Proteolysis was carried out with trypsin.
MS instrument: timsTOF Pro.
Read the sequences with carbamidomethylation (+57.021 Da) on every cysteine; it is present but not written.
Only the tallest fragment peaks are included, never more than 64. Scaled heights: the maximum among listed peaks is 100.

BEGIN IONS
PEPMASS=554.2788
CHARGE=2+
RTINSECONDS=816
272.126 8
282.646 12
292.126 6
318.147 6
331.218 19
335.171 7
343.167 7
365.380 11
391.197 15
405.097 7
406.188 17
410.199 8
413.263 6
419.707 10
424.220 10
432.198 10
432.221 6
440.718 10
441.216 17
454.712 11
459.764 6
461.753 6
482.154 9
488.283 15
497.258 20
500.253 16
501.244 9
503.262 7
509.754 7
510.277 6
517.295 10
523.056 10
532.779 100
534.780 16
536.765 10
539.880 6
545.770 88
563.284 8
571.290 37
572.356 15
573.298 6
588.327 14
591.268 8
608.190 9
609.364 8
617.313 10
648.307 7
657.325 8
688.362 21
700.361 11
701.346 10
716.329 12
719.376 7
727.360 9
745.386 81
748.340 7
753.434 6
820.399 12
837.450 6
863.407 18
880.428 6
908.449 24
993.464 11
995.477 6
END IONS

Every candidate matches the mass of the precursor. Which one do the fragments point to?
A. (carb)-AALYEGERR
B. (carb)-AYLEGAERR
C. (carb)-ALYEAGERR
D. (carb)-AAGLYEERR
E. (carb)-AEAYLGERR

C
Matching the b and y ions to the spectrum gives 4 for A, 5 for B, 8 for C, 3 for D and 4 for E.

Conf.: 85%
Fragment assignments: 545.770 prec-NH3²⁺, 571.290 y5-NH3, 497.258 y8²⁺, 331.218 y2, 863.407 y7-NH3, 500.253 y4-NH3, 391.197 b3, 588.327 y5, 432.198 y7-NH3²⁺, 440.718 y7²⁺, 591.268 b5, 563.284 a5, 648.307 b6, 880.428 y7